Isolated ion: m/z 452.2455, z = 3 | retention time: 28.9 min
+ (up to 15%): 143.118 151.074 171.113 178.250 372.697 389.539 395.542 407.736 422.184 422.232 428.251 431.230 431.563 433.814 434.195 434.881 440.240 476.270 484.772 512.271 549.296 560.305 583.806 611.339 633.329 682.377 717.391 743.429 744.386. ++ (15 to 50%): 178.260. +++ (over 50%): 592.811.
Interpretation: AVSEGTKAVTKYT
P(correct): 99%
Modified residues: none
Bonds covered: 6 of 12
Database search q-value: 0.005
Observed mass: 1353.715 Da
Stretches of unproven order: A1-V2, G5-K7, T10-T13
Assigned peaks: {"y4": 512.271, "y5": 611.339, "y6": 682.377, "y9++": 484.772, "y10++": 549.296, "y11++": 592.811, "y11+++": 395.542, "b2": 171.113, "b8": 744.386, "b8++": 372.697, "b9++": 422.232, "y11-H2O++": 583.806, "a2": 143.118}

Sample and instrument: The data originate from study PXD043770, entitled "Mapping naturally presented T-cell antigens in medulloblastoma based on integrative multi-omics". Organism(s): Homo sapiens. The sample: material: brain tumor tissue; clinical group: medulloblastoma; extract: HLA class I immunoprecipitation (W6/32). Sample preparation did not include digestion with a protease. The instrument was Orbitrap Fusion Lumos, and the fragmentation method was CID.